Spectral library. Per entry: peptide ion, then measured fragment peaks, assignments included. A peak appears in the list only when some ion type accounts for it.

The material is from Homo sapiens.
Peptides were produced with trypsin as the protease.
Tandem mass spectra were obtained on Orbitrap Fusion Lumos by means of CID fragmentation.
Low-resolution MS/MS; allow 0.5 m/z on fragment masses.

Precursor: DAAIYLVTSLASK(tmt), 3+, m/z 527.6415
[159.1,42] = a2
[187.1,128] = b2
[258.1,241] = b3
[343.2,69] = a4
[371.1,364] = b4
[376.2,450] = y1
[377.2,112] = y1 iso1
[418.5,132] = y6 2+
[463.3,654] = y2
[464.3,234] = y2 iso1
[468.1,138] = y7 2+ or b9 2+
[515.3,145] = b10-H2O 2+ or y8-H2O 2+
[534.4,312] = y3
[560.2,650] = b11 2+
[606.3,1000] = y9 2+
[662.3,51] = y10 2+
[746.4,71] = b7
[835.5,33] = y6
Estimated confidence: firm, 99%

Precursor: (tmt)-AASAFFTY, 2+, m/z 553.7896
[182.0,48] = y1
[283.1,201] = y2
[430.2,67] = y3
[530.2,48] = b4
[544.7,1000] = prec-H2O 2+
[577.3,26] = y4
[677.3,118] = b5
[824.4,453] = b6
[925.5,188] = b7
Estimated confidence: firm, 99%